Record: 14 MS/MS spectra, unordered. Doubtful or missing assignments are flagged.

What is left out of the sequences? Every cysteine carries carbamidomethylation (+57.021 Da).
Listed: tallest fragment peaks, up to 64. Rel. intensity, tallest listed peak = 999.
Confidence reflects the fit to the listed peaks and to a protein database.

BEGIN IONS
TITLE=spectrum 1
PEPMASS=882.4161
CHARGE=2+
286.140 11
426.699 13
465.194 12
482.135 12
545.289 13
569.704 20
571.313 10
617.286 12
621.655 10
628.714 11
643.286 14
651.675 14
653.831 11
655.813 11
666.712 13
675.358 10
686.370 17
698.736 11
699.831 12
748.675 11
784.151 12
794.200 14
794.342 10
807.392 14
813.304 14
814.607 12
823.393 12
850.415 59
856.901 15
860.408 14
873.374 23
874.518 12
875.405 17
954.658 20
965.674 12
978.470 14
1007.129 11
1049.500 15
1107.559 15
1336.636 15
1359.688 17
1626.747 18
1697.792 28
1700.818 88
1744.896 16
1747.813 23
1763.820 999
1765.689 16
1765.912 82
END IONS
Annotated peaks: y9 978.470, y10 1049.500, y15 1626.747, y8-NH3 860.408, p-CH4SO++ 850.415, p 1763.820
Suggested sequence: HM[Oxidation]GLM[Oxidation]LATCSADGIVR
Probability: 0.60
Also possible: another sequence or form - 0.40
Precursor neutral mass: 1762.818 Da

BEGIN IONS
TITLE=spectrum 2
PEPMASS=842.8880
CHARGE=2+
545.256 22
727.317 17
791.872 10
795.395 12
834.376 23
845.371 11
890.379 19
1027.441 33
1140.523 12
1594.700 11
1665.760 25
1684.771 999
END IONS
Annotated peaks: y6 727.317, y7 890.379, y8 1027.441, y9 1140.523, b5 545.256, b7 795.395, p-NH3++ 834.376, p 1684.771
Suggested sequence: TNSIELHYCTGAYR
Probability: 0.90
Precursor neutral mass: 1683.761 Da

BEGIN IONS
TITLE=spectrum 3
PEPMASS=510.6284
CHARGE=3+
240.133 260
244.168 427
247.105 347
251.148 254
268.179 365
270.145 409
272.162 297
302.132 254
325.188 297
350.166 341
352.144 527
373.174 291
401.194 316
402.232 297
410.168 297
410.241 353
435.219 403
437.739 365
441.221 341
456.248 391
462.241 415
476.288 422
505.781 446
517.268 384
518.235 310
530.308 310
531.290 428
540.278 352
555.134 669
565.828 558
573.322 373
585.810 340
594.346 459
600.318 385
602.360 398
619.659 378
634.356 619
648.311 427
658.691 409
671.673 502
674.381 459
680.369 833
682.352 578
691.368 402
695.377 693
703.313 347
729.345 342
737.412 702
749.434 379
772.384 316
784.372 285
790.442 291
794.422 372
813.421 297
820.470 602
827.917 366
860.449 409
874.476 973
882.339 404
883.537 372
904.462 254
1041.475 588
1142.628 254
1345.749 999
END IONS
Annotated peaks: y6 737.412, y7 874.476, y7++ 437.739, y10++ 573.322, y12 1345.749, b11 1142.628
Suggested sequence: LAVTASIHVYSIQK
Probability: 0.90
Precursor neutral mass: 1528.863 Da

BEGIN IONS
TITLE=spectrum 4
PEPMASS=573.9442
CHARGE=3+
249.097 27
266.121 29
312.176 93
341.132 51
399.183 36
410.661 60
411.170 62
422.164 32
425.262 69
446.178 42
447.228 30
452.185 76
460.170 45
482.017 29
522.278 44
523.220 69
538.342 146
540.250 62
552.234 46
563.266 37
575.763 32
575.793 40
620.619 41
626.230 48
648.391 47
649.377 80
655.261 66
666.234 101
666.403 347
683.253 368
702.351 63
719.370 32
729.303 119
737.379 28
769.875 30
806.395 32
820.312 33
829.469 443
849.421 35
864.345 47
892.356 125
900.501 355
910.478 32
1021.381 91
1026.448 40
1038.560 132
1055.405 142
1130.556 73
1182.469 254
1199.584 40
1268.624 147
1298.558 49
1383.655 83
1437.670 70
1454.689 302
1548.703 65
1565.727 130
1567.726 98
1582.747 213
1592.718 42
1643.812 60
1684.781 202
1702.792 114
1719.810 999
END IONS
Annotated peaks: y2 312.176, y3 425.262, y4 538.342, y5 666.403, y6 829.469, y7 900.501, y10 1268.624, y11 1383.655, y12 1454.689, y13 1582.747, b2 266.121, b4 452.185, b5 523.220, b6 683.253, b7 820.312, b7++ 410.661, b8++ 446.178, b10 1182.469, y5-NH3 649.377, y12-NH3 1437.670, y13-NH3 1565.727, b2-NH3 249.097, b6-NH3 666.234, a6 655.261, p 1719.810
Suggested sequence: HQADACHAYQIIHR
Probability: 0.99
Precursor neutral mass: 1718.811 Da

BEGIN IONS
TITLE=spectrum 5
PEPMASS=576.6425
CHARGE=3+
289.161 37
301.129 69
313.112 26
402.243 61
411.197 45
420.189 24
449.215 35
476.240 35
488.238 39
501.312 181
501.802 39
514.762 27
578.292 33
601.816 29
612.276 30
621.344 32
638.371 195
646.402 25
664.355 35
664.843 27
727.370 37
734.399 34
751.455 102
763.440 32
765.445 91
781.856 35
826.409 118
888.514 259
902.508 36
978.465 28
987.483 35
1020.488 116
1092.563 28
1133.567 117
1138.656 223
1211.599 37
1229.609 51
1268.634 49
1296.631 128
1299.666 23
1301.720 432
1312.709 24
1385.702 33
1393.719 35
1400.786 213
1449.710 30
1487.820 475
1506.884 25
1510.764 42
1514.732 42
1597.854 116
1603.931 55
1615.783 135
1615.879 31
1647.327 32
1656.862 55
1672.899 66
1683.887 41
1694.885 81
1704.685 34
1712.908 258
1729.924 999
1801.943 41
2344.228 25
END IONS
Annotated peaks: y7 765.445, y8 902.508, b3 449.215, b4 612.276, b6 826.409, b8 1020.488, b9 1133.567, b10 1296.631, b12 1510.764, a10 1268.634
Suggested sequence: REYYLTHGLYLTAK
Probability: 0.90
Precursor neutral mass: 1726.906 Da

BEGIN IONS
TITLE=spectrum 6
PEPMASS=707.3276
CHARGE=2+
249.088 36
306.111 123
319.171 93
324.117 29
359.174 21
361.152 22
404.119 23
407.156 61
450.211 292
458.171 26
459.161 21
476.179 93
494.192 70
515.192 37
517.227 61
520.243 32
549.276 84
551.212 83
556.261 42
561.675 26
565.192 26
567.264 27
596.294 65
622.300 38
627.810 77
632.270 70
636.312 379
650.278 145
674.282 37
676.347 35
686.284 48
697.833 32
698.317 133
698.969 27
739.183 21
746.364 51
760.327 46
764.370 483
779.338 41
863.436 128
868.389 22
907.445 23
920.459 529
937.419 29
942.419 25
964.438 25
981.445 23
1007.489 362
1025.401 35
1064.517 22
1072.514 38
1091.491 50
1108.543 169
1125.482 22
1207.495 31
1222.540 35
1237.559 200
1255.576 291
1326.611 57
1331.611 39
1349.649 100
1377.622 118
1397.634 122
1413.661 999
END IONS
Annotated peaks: y3 319.171, y4 450.211, y5 549.276, y6 636.312, y7 764.370, y8 863.436, y9 920.459, y10 1007.489, y11 1108.543, y12 1255.576, y13 1326.611, b3 306.111, b4 407.156, b5 494.192, b6 551.212, b7 650.278, b10 964.438, y7-H2O 746.364, y12-H2O 1237.559, b5-H2O 476.179, b7-H2O 632.270, b8-H2O 760.327, p-H2O++ 698.317, int. M[Oxidation]T 249.088
Suggested sequence: SAM[Oxidation]TSGVQSVMGSR
Probability: 0.99
Precursor neutral mass: 1412.641 Da

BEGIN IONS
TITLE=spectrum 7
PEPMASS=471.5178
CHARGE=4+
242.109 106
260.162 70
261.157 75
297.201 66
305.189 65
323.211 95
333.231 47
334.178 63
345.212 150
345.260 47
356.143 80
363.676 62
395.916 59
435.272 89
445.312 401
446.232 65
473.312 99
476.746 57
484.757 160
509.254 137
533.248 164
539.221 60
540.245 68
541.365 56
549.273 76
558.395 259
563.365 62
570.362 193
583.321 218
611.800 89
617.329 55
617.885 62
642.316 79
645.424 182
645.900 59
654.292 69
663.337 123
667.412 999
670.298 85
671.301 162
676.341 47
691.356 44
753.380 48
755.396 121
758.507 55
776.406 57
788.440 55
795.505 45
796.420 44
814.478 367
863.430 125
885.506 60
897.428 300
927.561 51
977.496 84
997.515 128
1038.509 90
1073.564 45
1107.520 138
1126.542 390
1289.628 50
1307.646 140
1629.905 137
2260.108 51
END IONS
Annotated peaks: y4 445.312, y5 558.395, y6 645.424, y6++ 323.211, y7 758.507, b4 533.248, b5 670.298, b7 897.428, b11++ 663.337, b13++ 776.406, y5-NH3 541.365, y8-H2O++ 435.272, b9-H2O 1107.520, b11-H2O 1307.646, b14-NH3++ 796.420
Suggested sequence: RDFNHINVELSLLGKK
Probability: 0.99
Precursor neutral mass: 1882.042 Da

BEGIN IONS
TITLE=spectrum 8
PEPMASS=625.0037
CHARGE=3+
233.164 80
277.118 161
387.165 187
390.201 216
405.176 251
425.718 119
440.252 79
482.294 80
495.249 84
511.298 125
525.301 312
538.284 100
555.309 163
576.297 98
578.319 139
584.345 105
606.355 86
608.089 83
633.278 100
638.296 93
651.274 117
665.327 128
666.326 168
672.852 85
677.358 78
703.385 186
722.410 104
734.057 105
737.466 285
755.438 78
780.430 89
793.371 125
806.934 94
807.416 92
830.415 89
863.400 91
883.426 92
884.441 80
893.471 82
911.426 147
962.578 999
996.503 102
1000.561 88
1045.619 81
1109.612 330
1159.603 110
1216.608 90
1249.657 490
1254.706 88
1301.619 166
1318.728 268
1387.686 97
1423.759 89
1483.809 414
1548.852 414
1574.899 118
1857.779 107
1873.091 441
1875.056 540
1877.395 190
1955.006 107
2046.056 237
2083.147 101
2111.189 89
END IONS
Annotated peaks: y4 511.298, y6 737.466, y8 962.578, y9 1109.612, y9++ 555.309, y12 1483.809, y13++ 806.934, y13+++ 538.284, b3 390.201, b5 665.327, b7 911.426, b13++ 807.416, y9-CH4SO 1045.619, y13-CH4SO 1548.852, a2 233.164, int. EFQ-H2O 387.165, int. EFQ 405.176, int. PQLLNH 703.385
Suggested sequence: IFEFQVM[Oxidation]PQLLNHLK
Probability: 0.99
Precursor neutral mass: 1871.989 Da

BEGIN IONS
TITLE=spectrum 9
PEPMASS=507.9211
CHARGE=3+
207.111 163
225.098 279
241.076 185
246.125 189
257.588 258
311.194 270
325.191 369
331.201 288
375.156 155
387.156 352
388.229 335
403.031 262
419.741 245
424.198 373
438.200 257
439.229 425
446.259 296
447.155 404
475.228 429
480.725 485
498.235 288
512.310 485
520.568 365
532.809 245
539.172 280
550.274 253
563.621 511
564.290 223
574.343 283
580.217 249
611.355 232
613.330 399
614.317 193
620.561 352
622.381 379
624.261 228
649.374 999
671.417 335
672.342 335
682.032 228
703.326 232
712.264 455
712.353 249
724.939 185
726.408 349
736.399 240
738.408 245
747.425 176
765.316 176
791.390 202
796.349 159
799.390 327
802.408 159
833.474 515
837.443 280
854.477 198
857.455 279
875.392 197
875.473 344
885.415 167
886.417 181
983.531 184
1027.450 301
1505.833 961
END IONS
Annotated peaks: y5 613.330, y6 726.408, y7 854.477, y9++ 564.290, b6 796.349, y7-NH3 837.443
Suggested sequence: QEHCIQLESHLK
Probability: 0.90
Precursor neutral mass: 1520.741 Da

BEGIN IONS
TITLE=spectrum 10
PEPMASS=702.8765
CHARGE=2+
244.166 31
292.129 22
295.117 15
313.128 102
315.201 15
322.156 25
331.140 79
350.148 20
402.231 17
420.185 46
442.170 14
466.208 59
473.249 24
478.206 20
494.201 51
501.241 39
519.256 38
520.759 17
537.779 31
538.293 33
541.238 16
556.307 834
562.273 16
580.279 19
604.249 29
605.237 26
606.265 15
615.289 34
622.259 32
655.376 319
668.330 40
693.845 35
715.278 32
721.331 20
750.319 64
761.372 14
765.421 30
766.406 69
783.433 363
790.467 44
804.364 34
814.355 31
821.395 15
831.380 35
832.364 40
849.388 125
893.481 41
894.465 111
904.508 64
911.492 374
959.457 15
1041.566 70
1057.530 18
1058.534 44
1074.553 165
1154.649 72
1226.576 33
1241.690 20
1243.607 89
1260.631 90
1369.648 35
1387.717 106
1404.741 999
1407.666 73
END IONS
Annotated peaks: y8 790.467, y9 904.508, y10 1041.566, y11 1154.649, y12 1241.690, b4 501.241, b5 615.289, b9 959.457, y3-H2O 315.201, a4 473.249, p 1404.741
Suggested sequence: YSIHNSGISISVK
Probability: 0.90
Precursor neutral mass: 1403.738 Da

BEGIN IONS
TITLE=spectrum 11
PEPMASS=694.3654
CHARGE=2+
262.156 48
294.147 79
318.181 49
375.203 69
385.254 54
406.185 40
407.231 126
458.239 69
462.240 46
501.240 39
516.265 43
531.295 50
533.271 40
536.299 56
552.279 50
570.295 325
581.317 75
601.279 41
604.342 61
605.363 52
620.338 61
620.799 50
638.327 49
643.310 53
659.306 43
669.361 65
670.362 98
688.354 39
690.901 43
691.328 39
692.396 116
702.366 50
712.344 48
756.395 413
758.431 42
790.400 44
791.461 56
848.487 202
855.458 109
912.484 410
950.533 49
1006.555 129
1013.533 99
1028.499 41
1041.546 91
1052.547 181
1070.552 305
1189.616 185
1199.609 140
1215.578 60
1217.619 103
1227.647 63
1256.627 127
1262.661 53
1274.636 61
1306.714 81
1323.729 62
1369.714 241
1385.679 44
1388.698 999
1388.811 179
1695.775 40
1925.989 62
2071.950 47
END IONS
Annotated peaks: y2 294.147, y3 407.231, y4 570.295, y5 669.361, y6 756.395, y7 855.458, y8 912.484, y9 1013.533, y10 1070.552, y11 1217.619, y12 1274.636, b3 318.181, b4 375.203, b6 533.271, y5-CH4SO 605.363, y6-CH4SO 692.396, y7-CH4SO 791.461, y8-CH4SO 848.487, y10-CH4SO 1006.555, y10-H2O 1052.547, y11-H2O 1199.609, y12-H2O 1256.627, b5-H2O 458.239
Suggested sequence: LGFGTGVSVYLM[Oxidation]K
Probability: 0.99
Precursor neutral mass: 1386.716 Da

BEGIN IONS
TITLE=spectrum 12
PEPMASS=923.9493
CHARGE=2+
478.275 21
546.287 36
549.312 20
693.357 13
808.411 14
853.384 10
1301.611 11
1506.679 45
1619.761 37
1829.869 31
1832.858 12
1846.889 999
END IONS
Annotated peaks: y5 546.287, y6 693.357, y7 853.384, y13 1506.679, y14 1619.761, b4 478.275, b5 549.312, b7 808.411, b11 1301.611, p 1846.889
Suggested sequence: NILHACVSVCFPTSNK
Probability: 0.99
Precursor neutral mass: 1845.884 Da

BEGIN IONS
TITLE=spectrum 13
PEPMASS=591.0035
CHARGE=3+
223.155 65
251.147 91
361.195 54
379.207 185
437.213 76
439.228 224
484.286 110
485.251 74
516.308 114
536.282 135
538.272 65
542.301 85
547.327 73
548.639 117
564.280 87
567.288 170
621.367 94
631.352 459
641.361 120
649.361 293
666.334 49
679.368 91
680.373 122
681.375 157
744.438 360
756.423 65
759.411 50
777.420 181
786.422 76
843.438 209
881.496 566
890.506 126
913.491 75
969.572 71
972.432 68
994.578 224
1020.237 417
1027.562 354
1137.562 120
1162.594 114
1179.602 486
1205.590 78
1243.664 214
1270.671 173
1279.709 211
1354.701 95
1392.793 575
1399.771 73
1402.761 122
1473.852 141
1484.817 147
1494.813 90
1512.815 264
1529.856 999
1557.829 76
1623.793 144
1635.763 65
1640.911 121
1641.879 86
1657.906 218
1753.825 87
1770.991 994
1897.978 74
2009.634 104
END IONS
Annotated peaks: y4 484.286, y5 631.352, y6 744.438, y7 881.496, y8 994.578, y9++ 547.327, y11 1279.709, y12 1392.793, y13 1529.856, y14 1657.906, b3 379.207, b7 777.420, b8 890.506, b9 1027.562, y13-NH3 1512.815, b3-H2O 361.195, b7-H2O 759.411, b12-NH3++ 679.368, p 1770.991, int. HL-CO 223.155, int. HL 251.147, int. HLGE 437.213, int. HIFS 485.251
Suggested sequence: LQHLGEVIHIFSHIK
Probability: 0.99
Precursor neutral mass: 1769.989 Da

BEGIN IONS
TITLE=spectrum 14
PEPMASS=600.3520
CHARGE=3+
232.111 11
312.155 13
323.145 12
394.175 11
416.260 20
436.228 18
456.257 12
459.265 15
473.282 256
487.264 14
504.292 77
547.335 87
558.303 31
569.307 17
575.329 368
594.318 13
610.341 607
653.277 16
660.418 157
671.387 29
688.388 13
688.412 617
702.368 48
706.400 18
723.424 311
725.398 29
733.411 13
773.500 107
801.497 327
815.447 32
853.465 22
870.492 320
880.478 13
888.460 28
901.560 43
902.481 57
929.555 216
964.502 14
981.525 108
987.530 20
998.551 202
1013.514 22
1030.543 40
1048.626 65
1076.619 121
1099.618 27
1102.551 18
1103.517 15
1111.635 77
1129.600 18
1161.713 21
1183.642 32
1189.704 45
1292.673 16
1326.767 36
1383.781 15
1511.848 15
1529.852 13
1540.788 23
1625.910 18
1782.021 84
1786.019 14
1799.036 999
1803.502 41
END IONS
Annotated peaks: y3 416.260, y4 473.282, y5 610.341, y6 723.424, y7 870.492, y8 998.551, y9 1111.635, y13 1529.852, b4 504.292, b5 575.329, b6 688.412, b7 801.497, b8 929.555, b9 1076.619, b10 1189.704, b11 1326.767, b12 1383.781, b13 1511.848, y4-NH3 456.257, y6-NH3 706.400, y7-NH3 853.465, y8-NH3 981.525, y14-NH3 1625.910, b4-NH3 487.264, b5-NH3 558.303, b6-NH3 671.387, a5 547.335, a6 660.418, a7 773.500, a8 901.560, a9 1048.626, a10 1161.713, p 1799.036, int. HGQ 323.145, int. LHGQ 436.228
Suggested sequence: RLAYAIIQFLHGQLR
Probability: 0.99
Precursor neutral mass: 1798.034 Da

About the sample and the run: The sample under study is from Mus musculus. Protein digestion was performed with trypsin. Instrument of acquisition: timsTOF Pro. Fragment peaks have been charge-reduced to 1+ wherever their charge could be determined.